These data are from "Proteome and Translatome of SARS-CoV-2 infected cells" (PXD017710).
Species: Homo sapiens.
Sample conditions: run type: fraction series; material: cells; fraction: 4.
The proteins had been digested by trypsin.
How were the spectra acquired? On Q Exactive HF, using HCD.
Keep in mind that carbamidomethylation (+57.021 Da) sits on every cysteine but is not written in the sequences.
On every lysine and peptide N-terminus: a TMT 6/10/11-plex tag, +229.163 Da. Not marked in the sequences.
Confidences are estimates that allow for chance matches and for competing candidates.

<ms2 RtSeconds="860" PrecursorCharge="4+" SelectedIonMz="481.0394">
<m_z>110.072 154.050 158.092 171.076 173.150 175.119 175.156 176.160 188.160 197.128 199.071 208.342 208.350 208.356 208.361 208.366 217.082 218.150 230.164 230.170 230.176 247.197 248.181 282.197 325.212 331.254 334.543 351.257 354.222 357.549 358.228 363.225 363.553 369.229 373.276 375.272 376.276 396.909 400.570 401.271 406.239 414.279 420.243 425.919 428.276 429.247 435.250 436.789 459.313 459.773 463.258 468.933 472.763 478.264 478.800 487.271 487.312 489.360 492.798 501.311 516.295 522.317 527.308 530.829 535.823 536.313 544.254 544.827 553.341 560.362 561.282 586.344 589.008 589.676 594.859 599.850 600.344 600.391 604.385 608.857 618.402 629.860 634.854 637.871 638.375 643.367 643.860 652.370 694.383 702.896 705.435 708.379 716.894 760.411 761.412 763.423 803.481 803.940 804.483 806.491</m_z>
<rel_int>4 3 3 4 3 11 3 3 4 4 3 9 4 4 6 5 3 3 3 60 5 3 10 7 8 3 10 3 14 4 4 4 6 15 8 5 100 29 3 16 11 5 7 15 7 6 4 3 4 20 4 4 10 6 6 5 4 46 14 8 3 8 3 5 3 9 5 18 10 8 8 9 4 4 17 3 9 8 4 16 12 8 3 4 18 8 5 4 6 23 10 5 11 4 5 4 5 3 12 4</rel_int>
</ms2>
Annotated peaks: 376.276 -> y1 +K, 489.360 -> y2 +I, 618.402 -> y3 +E, 705.435 -> y4 +S, 436.789 -> b3++ +KRE, 501.311 -> b4++ +E, 334.543 -> b4+++, 544.827 -> b5++ +S, 363.553 -> b5+++, 608.857 -> b6++ +Q, 406.239 -> b6+++, 652.370 -> b7++ +S, 435.250 -> b7+++, 716.894 -> b8++ +E, 478.264 -> b8+++, 600.391 -> y3-H2O, 428.276 -> b3-NH3++, 492.798 -> b4-NH3++, 535.823 -> b5-H2O++, 536.313 -> b5-NH3++, 599.850 -> b6-H2O++, 600.344 -> b6-NH3++, 643.367 -> b7-H2O++, 643.860 -> b7-NH3++, 708.379 -> b8-NH3++, 230.170 -> intact tag
Interpretation: KREESQSEIK (confidence 0.99)
Molecular formula: C74[13C]12H148N19[15N]3O26
Precursor mass error: +1.9 ppm
Cleavages seen: 7 of 9
Measured neutral mass: 1920.128 Da